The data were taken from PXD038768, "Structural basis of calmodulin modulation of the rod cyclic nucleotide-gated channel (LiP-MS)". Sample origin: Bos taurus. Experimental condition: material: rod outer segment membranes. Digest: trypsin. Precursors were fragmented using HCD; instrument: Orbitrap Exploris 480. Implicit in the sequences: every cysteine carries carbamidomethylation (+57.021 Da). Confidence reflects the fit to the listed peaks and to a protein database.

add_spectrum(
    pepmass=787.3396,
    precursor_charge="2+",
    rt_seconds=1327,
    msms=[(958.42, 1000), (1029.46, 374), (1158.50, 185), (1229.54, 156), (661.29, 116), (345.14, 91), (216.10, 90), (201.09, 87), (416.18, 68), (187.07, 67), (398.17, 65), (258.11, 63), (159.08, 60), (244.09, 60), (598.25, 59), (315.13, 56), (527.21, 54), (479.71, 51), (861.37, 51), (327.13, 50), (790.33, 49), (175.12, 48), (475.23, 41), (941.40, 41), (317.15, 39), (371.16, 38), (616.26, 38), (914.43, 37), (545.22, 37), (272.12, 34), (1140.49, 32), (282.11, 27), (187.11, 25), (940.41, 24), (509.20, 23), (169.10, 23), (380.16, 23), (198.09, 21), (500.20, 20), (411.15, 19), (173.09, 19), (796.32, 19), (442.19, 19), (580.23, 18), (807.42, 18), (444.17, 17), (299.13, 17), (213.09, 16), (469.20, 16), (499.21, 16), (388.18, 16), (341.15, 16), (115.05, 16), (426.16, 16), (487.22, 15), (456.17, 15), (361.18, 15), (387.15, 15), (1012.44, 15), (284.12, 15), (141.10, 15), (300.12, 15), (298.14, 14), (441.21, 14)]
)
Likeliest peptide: TGGEAEAPAEGENGER - very high, 99%
Chemical formula: C61H96N20O29; Precursor error: -0.4 ppm; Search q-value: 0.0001; Source protein: Sodium/potassium/calcium exchanger 1 (SLC24A1, Q28139); Protein positions: 750-765; Taxon: Bos taurus; Neutral mass: 1572.665 Da; Residues whose order the peaks leave open: T1-G2, G11-E12, G14-E15
Peak labels:
958.42  y9
1029.46  y10
1158.50  y11
1229.54  y12
661.29  y6
345.14  b4
216.10  b3
201.09  internal EA
416.18  b5
187.07  internal GE
398.17  b5-H2O
258.11  internal GEA
159.08  b2
244.09  internal EN
598.25  b7-H2O
315.13  internal GGEA
527.21  b6-H2O
479.71  y9++
861.37  y8
327.13  b4-H2O
790.33  y7
175.12  y1
475.23  y4
941.40  y9-NH3
317.15  a4
616.26  b7
545.22  b6
272.12  internal AEA
1140.49  y11-H2O
940.41  y9-H2O
169.10  internal AP
198.09  b3-H2O
173.09  internal EA-CO
388.18  a5
115.05  internal GG
361.18  y3
387.15  internal GEAE
1012.44  y10-NH3
141.10  internal AP-CO
298.14  internal EAP